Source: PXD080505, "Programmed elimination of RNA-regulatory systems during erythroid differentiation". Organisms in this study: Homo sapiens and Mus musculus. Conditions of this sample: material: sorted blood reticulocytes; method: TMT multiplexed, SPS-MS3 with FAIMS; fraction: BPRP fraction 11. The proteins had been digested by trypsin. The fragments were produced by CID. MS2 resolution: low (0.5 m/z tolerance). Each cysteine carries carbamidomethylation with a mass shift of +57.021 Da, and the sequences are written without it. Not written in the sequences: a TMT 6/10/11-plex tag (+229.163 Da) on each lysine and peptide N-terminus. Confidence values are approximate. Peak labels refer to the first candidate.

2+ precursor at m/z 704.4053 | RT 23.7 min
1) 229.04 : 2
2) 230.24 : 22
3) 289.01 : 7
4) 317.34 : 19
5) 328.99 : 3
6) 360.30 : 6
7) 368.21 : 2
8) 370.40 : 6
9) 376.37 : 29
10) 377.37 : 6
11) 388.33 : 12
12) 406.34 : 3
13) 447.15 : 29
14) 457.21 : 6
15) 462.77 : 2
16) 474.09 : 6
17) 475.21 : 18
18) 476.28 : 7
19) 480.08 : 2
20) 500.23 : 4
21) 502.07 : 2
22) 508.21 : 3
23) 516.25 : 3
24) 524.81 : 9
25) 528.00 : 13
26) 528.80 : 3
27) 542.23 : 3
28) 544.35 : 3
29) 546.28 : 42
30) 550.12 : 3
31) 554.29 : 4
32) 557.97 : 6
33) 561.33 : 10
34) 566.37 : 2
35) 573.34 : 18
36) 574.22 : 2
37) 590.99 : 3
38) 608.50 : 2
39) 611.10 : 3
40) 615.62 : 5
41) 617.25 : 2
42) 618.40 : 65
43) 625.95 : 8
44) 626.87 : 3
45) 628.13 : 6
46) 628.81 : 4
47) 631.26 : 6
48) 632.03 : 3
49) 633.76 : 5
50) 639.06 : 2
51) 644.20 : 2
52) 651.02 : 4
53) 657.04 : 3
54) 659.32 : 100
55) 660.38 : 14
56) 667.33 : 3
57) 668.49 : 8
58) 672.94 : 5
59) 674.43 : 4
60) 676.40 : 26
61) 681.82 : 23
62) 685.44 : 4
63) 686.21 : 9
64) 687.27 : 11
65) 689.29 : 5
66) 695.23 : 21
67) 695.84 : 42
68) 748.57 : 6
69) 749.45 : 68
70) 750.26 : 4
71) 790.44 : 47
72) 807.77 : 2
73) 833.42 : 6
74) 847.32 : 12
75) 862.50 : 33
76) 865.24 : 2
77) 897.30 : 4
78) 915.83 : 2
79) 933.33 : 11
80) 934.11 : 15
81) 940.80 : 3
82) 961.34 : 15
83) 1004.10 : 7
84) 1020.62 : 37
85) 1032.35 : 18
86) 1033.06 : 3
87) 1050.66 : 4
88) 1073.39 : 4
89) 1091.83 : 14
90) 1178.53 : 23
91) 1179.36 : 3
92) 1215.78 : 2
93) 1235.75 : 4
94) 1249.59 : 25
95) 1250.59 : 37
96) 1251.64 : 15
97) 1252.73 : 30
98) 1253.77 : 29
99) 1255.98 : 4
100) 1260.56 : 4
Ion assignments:
* 376.37 = y(1)+
* 561.33 = y(3)+
* 618.40 = y(4)+
* 749.45 = y(5)+
* 862.50 = y(6)+
* 1020.62 = y(8)+
* 1091.83 = y(9)+
* 317.34 = b(1)+
* 388.33 = b(2)+
* 475.21 = b(3)+
* 546.28 = b(4)+
* 659.32 = b(5)+
* 790.44 = b(6)+
* 847.32 = b(7)+
* 961.34 = b(8)+
* 1032.35 = b(9)+
* 544.35 = y(3)-NH3+
* 457.21 = b(3)-H2O+
* 360.30 = a(2)+
* 447.15 = y(2)+ or a(3)+
* 695.84 = parent-H2O++
* 377.37 = y(1)+ isotope
* 476.28 = b(3)+ isotope
* 660.38 = b(5)+ isotope
* 750.26 = y(5)+ isotope
Best candidate: SASAIMGNAK
Probability correct: 99%
Theoretical neutral mass: 1406.7957 Da | Error: +0.2 ppm | Cleavages seen: 9 of 9 | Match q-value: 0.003 | Precursor neutral mass: 1406.796 Da | Peptide ends: one end was not made by the enzyme | Residues the ladder does not order: none